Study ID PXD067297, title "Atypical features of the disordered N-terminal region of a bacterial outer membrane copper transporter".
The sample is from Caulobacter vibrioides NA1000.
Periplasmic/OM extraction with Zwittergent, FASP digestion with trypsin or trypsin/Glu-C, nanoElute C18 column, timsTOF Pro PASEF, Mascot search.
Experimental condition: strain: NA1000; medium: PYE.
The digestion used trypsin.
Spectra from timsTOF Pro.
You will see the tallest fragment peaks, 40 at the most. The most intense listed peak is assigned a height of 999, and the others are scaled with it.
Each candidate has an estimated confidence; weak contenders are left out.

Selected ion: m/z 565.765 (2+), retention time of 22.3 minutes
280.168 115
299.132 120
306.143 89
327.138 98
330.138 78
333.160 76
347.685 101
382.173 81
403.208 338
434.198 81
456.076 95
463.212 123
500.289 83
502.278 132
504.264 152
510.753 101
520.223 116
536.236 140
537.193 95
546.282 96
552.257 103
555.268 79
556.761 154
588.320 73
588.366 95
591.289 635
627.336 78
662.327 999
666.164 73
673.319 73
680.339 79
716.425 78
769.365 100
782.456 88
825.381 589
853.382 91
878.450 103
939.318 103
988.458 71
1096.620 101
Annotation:
403.208 → y3
504.264 → y4
591.289 → y5
662.327 → y6
988.458 → y8
306.143 → b3
825.381 → b8
556.761 → precursor-H2O++
First choice: AAYYASTPMR (99%)
Modified residues: none; Molecular formula: C50H75N13O15S; Monoisotopic mass: 1129.5226 Da; Intensity explained: 50%; Organism: Caulobacter vibrioides; Precursor neutral mass: 1129.515 Da; Cleavage: one end was not made by the enzyme; Order not fixed by the main ion series: M9-R10